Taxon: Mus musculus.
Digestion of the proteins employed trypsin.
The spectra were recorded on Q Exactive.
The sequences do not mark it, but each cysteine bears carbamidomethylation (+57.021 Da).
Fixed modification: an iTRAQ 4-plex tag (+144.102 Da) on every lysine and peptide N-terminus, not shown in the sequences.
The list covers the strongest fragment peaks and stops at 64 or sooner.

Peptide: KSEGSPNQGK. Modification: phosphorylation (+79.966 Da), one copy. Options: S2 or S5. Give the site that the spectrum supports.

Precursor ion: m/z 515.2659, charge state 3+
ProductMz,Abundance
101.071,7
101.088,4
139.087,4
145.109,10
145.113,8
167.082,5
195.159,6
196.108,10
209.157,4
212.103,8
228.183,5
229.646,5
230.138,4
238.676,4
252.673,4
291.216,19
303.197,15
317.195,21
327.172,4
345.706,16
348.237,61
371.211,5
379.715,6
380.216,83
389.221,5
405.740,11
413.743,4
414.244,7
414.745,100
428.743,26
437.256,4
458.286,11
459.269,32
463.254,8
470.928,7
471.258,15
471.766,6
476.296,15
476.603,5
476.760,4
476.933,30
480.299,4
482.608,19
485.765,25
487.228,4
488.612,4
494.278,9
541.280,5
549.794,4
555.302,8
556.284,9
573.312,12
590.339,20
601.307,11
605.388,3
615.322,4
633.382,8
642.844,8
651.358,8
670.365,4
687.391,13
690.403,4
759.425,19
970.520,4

S5 carries the modification: KSEGS(+79.97)PNQGK. Supporting ion data: b3²⁺ at 317.195, b4²⁺ at 345.706 and b3 at 633.382. Fit: S5, not S2.

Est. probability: 99%
Annotated peaks: 101.071 -> imm Q | 145.109 -> whole tag | 209.157 -> b1²⁺ | 212.103 -> PN internal | 230.138 -> y3-NH3²⁺ | 252.673 -> b2²⁺ | 291.216 -> y1 | 317.195 -> b3²⁺ | 345.706 -> b4²⁺ | 348.237 -> y2 | 380.216 -> b5-H3PO4²⁺ | 428.743 -> b6-H3PO4²⁺ | 458.286 -> y3-H2O | 459.269 -> y3-NH3 | 476.296 -> y3 | 482.608 -> p-H3PO4³⁺ | 485.765 -> b7-H3PO4²⁺ | 549.794 -> b8-H3PO4²⁺ | 573.312 -> y4-NH3 | 590.339 -> y4 | 605.388 -> a3 | 633.382 -> b3 | 670.365 -> y5-NH3 | 687.391 -> y5 | 690.403 -> b4 | 759.425 -> b5-H3PO4 | 970.520 -> b7-H3PO4